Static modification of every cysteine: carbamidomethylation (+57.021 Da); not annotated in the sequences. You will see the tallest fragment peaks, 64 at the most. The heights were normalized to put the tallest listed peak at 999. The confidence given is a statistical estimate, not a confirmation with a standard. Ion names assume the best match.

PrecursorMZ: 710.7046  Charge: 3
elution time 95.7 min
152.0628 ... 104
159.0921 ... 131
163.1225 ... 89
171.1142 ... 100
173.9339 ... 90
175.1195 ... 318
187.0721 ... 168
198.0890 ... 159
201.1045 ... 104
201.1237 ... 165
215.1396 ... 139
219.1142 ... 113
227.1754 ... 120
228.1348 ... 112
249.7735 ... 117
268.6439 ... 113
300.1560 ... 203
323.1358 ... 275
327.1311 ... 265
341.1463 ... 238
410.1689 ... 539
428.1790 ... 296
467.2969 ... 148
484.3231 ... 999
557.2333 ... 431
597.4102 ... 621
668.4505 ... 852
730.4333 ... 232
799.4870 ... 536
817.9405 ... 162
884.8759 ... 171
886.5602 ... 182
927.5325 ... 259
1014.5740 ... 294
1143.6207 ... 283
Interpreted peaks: 175.1195 (y1), 484.3231 (y4), 597.4102 (y5), 668.4505 (y6), 799.4870 (y7), 1014.5740 (y9), 1143.6207 (y10), 341.1463 (b3), 428.1790 (b4), 467.2969 (y4-NH3), 323.1358 (b3-H2O), 410.1689 (b4-H2O), 557.2333 (b5-H2O), 171.1142 (int GI), 187.0721 (int EG), 300.1560 (int LEG)
Match: [Gln->pyro-Glu]-QTQSFLEGIESQMALPVLR 0.99
Elemental formula: C94H152N24O30S
Theoretical neutral mass: 2129.0827 Da
Precursor mass error: +4.4 ppm
Intensity explained: 69%
Cleavages seen: 9 of 18
Residues the ladder does not order: Q1-Q3, F5-I9, S11-Q12, P16-L18

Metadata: The proteins were cleaved with trypsin. How were the ions fragmented? By HCD.